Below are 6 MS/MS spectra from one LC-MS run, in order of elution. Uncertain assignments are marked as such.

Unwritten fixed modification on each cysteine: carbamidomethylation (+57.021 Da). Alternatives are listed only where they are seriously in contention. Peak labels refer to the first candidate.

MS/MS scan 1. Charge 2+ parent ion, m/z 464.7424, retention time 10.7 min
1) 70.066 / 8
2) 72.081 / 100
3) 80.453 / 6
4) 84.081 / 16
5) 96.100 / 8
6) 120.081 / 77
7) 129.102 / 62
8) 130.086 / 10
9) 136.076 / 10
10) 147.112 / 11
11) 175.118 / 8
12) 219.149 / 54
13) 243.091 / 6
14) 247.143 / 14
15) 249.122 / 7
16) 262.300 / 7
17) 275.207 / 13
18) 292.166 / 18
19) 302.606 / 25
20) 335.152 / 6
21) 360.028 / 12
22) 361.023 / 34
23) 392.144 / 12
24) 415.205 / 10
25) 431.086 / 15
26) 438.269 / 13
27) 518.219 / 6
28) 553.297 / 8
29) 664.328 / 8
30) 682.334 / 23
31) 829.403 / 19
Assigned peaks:
- 72.081: imm. V
- 84.081: imm. K-NH3
- 120.081: imm. F
- 129.102: y1-H2O
- 130.086: y1-NH3
- 136.076: imm. Y
- 147.112: y1
- 219.149: a2
- 247.143: b2
- 275.207: y2
- 292.166: int YK
- 392.144: int FED
- 415.205: y6++
- 438.269: y3
- 553.297: y4
- 664.328: y5-H2O
- 682.334: y5
- 829.403: y6
Proposed sequence: VFEDYKK, probability 0.99

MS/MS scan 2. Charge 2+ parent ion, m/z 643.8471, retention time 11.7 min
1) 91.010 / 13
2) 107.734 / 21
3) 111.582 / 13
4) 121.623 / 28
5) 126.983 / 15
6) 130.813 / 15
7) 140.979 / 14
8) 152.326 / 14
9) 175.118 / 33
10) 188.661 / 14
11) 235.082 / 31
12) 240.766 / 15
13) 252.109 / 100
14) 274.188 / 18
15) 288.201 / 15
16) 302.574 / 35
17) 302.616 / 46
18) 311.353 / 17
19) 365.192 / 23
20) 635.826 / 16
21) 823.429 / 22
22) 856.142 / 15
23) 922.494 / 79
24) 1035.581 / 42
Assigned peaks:
- 175.118: y1
- 235.082: b2-NH3
- 252.109: b2
- 274.188: y2
- 365.192: b3
- 922.494: y8
- 1035.581: y9
Proposed sequence: NHLLVYGDTVR, probability 0.75

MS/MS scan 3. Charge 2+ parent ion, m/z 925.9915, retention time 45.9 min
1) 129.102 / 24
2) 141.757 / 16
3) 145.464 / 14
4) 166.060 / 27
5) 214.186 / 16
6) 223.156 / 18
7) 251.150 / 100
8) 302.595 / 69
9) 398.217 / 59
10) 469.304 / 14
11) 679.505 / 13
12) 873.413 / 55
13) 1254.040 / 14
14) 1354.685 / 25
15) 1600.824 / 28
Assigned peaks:
- 129.102: y1-H2O
- 223.156: a2
- 251.150: b2
- 398.217: b3
- 1354.685: y13
- 1600.824: y15
Proposed sequence: LHFVSNIDGTHVAEALK, probability 0.60

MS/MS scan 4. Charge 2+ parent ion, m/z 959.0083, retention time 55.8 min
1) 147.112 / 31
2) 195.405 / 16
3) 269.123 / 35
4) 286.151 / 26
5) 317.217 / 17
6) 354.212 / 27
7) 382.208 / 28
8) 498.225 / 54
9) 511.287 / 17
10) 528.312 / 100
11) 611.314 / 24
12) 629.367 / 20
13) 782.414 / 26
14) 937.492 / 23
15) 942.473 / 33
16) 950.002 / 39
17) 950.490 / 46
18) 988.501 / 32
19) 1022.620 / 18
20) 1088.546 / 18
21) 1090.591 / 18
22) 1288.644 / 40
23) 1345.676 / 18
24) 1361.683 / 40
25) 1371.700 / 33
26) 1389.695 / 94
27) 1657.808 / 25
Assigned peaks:
- 147.112: y1
- 269.123: b2-NH3
- 286.151: b2
- 317.217: y3
- 382.208: int PNGI
- 498.225: b4
- 511.287: y5-NH3
- 528.312: y5
- 611.314: b5
- 629.367: y6
- 950.002: precursor-H2O++
- 950.490: precursor-NH3++
- 988.501: b8
- 1288.644: b11
- 1371.700: b12-H2O
- 1389.695: b12
- 1657.808: b15
Proposed sequence: [+42.0106]-SRPDITLYTAQTPNGIK, probability 0.99

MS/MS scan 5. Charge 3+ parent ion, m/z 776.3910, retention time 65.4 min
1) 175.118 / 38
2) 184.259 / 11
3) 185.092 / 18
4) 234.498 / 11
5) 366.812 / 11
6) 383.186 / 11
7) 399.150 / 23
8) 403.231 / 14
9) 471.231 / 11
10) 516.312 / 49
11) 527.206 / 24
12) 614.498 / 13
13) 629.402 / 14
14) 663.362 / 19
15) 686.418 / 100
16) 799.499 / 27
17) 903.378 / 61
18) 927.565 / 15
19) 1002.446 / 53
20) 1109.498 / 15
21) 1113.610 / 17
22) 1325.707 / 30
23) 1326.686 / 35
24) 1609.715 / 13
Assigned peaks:
- 175.118: y1
- 399.150: int PDGE
- 403.231: y3
- 471.231: b4
- 516.312: y4
- 527.206: int PDGEQ
- 629.402: y5
- 663.362: y12++
- 686.418: y6
- 799.499: y7
- 903.378: b8
- 927.565: y8
- 1002.446: b9
- 1113.610: y10
- 1325.707: y12
Proposed sequence: VFHSSTDEVPDGEQLGIILDR, probability 0.99

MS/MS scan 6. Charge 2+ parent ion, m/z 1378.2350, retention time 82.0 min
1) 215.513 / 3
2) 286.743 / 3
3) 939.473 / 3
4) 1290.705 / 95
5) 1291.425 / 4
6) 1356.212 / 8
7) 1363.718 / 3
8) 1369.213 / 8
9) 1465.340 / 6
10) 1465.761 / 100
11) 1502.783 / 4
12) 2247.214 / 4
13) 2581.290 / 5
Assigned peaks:
- 939.473: b9-NH3
- 1290.705: y11
- 1369.213: precursor-H2O++
- 1465.761: b14
- 1502.783: y13
Proposed sequence: SVRPTTVQSPSLPDPNTLFTSLLER, probability 0.60

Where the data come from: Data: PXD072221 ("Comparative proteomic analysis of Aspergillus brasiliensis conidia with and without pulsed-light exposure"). Species of origin: Aspergillus brasiliensis CBS 101740. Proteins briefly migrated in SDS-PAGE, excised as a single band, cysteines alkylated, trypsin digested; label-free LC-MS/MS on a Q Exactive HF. The sample: strain: CBS 101740; material: conidia; treatment: untreated control; dose: 0 J/cm2. The peptides result from digestion with trypsin. Spectra from Q Exactive HF.